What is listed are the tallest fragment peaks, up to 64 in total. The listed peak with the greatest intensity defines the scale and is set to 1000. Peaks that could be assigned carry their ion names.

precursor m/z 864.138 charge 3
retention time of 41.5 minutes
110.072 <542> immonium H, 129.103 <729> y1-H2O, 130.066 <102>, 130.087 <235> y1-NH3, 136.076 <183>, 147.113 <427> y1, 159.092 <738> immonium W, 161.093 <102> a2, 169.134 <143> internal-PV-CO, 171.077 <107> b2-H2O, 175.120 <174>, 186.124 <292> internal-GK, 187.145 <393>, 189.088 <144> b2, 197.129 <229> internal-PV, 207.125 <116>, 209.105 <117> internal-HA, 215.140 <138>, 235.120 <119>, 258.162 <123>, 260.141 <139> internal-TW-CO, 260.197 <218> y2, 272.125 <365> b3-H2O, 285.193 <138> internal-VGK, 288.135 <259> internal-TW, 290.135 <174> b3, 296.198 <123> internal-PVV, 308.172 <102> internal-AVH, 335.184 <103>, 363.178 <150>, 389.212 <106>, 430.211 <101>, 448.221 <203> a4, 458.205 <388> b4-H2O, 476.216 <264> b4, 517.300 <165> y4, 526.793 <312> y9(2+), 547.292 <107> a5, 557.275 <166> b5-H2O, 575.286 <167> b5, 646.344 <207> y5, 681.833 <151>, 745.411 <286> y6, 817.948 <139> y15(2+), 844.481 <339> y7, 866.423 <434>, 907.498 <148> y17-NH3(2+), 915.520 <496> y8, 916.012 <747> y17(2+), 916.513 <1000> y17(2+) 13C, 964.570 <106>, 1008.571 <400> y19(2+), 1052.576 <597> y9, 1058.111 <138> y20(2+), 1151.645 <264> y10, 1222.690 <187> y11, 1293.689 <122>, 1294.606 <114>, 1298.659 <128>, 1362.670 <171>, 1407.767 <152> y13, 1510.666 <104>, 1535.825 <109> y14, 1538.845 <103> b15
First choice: TSTWVGKPVVQNAAVHAVVEEQLK
Estimated probability: 99%
Molecular formula: C116H188N32O35; Bond coverage: 18 of 23; Neutral mass: 2589.392 Da; Order not shown by the fragments: T1-S2, G6-K7, P8-V9, N12-A13, E21-Q22

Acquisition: Peptides were generated by digestion with trypsin. Dissociation method: HCD.